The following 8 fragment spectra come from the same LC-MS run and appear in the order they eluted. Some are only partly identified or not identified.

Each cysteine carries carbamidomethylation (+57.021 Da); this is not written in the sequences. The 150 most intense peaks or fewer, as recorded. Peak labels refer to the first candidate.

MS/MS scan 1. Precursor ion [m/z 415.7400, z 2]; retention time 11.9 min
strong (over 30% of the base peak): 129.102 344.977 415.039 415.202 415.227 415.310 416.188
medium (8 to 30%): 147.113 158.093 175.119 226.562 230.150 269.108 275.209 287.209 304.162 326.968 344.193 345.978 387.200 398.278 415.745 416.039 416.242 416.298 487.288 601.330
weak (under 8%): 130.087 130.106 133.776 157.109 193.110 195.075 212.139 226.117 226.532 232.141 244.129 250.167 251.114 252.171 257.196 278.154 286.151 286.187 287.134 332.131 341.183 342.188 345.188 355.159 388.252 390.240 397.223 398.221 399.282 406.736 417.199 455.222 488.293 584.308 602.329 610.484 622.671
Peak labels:
  129.102 y1-H2O
  130.087 y1-NH3
  130.106 y1-H2O M+1
  147.113 y1
  212.139 b2-H2O
  230.150 b2
  257.196 y2-H2O
  275.209 y2
  341.183 int PDK
  344.193 b3
  390.240 y3
  406.736 prec-H2O²⁺
  455.222 int KNPD
  487.288 y4
  488.293 y4 M+1
  584.308 y5-NH3
  601.330 y5
  602.329 y5 M+1
Putative peptide: TKNPDKK
ID confidence: good, 85%
Error: -0.4 ppm | Stretches of unproven order: T1-K2

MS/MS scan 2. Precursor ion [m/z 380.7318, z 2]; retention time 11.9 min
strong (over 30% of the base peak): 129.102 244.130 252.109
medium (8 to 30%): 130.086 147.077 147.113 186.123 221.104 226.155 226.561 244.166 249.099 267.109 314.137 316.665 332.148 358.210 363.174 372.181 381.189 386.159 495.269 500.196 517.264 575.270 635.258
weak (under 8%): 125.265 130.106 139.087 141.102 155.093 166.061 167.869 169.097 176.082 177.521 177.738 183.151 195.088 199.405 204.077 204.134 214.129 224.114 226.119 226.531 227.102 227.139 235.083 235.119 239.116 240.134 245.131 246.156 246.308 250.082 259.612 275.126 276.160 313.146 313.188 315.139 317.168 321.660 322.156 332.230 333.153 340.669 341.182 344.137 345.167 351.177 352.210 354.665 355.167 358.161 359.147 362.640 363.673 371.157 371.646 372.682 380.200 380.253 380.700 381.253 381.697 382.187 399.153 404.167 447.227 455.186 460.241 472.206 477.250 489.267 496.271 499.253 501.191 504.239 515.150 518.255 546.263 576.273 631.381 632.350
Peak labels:
  129.102 y1-H2O
  130.086 y1-NH3
  130.106 y1-H2O M+1
  147.113 y1
  186.123 y2-H2O
  204.134 y2
  226.119 b2-H2O
  227.102 b2-NH3
  244.130 b2
  245.131 b2 M+1
  313.146 b3-H2O
  314.137 b3-NH3
  315.139 b3-NH3 M+1
  632.350 y6
Putative peptide: KDSILGK
ID confidence: speculative, 30%

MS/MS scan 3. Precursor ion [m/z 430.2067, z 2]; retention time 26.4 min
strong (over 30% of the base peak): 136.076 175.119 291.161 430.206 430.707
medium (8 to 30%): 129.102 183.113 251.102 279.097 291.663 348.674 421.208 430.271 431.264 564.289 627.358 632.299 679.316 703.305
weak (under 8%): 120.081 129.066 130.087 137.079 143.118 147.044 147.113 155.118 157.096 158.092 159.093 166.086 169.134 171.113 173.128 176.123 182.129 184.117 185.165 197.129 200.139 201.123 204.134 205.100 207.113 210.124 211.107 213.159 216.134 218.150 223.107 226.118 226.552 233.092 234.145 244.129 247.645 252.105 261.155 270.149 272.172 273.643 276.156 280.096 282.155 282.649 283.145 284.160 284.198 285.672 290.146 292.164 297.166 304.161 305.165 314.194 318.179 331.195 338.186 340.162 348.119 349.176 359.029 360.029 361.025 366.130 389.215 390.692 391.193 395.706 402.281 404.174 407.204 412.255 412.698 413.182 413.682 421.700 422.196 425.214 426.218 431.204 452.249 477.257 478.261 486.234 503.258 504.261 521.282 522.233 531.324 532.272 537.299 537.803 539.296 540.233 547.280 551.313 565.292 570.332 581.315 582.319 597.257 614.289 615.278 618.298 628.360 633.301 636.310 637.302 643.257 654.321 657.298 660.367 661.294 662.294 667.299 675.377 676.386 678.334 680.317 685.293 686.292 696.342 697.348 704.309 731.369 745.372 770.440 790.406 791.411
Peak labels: -
Putative peptide: none found

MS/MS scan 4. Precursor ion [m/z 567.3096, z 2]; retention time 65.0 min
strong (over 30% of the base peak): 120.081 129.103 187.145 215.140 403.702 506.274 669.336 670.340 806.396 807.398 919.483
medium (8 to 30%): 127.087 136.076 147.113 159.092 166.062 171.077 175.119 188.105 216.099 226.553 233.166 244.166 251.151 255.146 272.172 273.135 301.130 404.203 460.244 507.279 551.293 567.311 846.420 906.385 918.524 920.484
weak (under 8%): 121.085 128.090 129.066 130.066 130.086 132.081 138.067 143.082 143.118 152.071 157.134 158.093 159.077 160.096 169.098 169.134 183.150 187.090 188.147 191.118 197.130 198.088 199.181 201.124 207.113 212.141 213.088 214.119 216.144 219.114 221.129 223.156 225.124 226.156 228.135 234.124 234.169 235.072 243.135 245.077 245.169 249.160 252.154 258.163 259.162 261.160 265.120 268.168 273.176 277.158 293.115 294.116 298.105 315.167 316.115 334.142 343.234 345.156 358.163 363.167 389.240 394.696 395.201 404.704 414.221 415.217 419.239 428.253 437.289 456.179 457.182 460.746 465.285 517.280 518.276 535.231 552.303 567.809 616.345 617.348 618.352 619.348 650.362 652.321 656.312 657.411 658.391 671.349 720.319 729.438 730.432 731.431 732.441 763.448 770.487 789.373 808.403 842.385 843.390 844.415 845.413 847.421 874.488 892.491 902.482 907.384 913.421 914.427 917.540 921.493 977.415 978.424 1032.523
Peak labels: -
Putative peptide: none found
A peptide near this m/z would explain some peaks: ELEIVGVGYR (2+), giving y1 175.119, b2 243.135, y3 395.201, y5 551.293, y6 650.362, y7 763.448, y8 892.491

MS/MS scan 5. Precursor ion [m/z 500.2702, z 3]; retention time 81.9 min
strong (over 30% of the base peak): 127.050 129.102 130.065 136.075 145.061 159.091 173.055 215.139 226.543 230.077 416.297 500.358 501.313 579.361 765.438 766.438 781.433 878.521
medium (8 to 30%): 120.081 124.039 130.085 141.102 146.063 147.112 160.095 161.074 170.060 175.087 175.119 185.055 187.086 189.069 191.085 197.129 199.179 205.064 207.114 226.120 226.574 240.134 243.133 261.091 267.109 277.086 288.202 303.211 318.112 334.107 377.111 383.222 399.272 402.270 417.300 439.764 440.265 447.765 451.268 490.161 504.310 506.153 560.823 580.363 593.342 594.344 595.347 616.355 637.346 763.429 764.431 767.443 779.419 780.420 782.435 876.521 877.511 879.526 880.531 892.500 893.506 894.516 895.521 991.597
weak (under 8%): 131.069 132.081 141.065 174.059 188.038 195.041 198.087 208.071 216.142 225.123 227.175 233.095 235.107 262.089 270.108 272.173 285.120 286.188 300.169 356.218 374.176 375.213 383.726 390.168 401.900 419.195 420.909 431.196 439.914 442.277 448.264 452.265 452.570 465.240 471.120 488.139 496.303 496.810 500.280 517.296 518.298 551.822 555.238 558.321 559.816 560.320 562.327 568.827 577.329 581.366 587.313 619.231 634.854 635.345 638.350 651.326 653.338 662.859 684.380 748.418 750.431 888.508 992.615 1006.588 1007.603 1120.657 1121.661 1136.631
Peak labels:
  120.081 F immonium
  129.102 y1-H2O
  130.085 y1-NH3
  147.112 y1
  191.085 a2
  300.169 y6-NH3²⁺
  402.270 y4
  517.296 y5
  558.321 y10-H2O²⁺
  616.355 y6
  684.380 y12²⁺
  763.429 y7
  764.431 y7 M+1
  876.521 y8
Putative peptide: MSFEKLFVDVGVK
ID confidence: good, 90%
Error: -0.9 ppm | Stretches of unproven order: S2-K5, V10-V12

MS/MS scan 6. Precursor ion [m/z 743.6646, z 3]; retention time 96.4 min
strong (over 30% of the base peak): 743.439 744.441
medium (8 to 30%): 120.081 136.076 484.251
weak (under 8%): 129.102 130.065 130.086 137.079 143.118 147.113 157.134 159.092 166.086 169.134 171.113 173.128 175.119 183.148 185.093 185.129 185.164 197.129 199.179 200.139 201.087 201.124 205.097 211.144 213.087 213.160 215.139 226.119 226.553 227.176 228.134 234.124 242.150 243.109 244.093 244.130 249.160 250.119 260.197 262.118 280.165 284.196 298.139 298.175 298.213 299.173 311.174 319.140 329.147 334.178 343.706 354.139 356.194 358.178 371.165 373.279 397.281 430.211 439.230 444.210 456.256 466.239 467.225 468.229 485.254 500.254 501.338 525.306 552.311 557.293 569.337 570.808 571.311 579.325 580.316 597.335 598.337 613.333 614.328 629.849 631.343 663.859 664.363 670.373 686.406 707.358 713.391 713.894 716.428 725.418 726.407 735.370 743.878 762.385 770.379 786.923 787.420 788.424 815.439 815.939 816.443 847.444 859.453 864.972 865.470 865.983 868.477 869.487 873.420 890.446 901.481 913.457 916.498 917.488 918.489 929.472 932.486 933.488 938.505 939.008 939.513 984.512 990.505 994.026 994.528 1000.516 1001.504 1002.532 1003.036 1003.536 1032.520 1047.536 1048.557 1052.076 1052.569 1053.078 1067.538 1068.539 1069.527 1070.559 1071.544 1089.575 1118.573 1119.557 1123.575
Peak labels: -
Putative peptide: no peptide assigned

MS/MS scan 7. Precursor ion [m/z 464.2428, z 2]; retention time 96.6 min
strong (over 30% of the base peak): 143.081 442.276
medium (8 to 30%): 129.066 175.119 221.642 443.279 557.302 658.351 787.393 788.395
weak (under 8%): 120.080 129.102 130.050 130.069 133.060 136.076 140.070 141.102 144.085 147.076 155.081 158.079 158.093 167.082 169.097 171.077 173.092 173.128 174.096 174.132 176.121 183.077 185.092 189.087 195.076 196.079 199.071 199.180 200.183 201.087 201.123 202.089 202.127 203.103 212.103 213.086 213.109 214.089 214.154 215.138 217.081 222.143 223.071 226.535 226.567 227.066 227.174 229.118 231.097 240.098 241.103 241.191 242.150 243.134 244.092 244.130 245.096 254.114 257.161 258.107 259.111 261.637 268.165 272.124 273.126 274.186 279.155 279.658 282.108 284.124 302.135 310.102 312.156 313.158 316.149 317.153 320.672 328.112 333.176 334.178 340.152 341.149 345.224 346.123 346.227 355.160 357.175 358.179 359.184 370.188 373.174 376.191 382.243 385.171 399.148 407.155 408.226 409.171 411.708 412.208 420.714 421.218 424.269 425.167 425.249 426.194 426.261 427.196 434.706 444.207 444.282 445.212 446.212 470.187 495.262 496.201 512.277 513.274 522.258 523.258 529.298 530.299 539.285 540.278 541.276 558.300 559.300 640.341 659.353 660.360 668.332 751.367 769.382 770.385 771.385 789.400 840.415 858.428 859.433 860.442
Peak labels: -
Putative peptide: no peptide assigned

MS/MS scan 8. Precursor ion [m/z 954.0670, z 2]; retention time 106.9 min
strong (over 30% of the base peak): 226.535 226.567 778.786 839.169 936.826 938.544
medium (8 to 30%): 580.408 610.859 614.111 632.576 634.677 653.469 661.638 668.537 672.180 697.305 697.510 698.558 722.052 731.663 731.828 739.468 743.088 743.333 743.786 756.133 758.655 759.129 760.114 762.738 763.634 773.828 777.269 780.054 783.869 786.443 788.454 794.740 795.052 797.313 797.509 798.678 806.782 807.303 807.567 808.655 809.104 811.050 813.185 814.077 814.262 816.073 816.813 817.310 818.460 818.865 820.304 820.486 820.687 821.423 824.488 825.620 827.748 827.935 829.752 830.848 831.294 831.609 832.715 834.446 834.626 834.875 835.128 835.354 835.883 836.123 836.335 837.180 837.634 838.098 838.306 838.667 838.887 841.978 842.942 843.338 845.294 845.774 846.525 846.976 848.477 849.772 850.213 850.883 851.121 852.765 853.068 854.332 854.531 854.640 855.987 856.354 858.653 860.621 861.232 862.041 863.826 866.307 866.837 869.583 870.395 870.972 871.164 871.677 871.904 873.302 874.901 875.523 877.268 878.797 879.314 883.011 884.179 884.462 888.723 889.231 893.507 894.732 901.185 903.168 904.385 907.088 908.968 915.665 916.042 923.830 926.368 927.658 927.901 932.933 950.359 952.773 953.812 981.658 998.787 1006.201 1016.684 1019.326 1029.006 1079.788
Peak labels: -
Putative peptide: no reliable match

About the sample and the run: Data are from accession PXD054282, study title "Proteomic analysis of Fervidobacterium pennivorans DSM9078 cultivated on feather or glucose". The sample was obtained from Fervidobacterium pennivorans DSM 9078. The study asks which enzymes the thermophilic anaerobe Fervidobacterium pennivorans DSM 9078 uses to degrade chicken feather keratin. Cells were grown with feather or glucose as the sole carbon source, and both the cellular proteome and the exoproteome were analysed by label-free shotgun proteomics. Conditions of this sample: strain: DSM 9078; genome: CP003260. The proteins underwent trypsin digestion. The data come from Orbitrap Exploris 480.